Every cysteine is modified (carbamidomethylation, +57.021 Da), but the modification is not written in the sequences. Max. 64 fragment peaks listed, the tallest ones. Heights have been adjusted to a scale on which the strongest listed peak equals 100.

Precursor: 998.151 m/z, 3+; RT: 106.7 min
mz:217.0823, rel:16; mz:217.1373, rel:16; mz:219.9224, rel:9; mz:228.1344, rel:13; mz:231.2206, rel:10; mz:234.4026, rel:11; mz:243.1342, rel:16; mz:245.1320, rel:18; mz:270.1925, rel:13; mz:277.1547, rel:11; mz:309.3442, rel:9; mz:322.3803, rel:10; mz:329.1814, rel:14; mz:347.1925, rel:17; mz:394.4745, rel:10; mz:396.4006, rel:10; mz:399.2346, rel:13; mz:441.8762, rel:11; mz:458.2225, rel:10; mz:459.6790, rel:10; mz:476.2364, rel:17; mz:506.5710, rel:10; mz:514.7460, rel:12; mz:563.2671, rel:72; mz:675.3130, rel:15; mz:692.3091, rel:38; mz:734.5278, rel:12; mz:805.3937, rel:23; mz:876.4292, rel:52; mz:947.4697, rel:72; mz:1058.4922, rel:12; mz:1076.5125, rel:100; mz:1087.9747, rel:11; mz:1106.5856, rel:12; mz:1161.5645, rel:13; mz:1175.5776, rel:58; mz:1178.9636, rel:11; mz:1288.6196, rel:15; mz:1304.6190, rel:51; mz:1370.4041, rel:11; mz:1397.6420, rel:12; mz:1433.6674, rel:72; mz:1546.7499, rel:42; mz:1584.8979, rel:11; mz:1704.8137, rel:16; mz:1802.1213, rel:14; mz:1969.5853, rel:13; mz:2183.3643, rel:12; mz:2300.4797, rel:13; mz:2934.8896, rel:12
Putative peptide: RLEM[+15.9949]EKDELQSALEEVEAALESEEAK
Match probability: 0.99
Formula: C124H206N32O51S
Monoisotopic mass: 2991.4230 Da
Intensity explained: 70%
Backbone bonds with an ion: 16 of 25
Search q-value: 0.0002
Neutral mass: 2991.431 Da
Ions assigned:
347.1925 y3
476.2364 y4
563.2671 y5
692.3091 y6
805.3937 y7
876.4292 y8
947.4697 y9
1076.5125 y10
1175.5776 y11
1304.6190 y12
1433.6674 y13
1546.7499 y14
1704.8137 y16
270.1925 b2
399.2346 b3
675.3130 b5
1288.6196 b10
329.1814 y3-18
458.2225 y4-18
1058.4922 y10-18
217.0823 internal ES
243.1342 internal LE

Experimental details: Digest: trypsin. What were the spectra measured on? Q Exactive.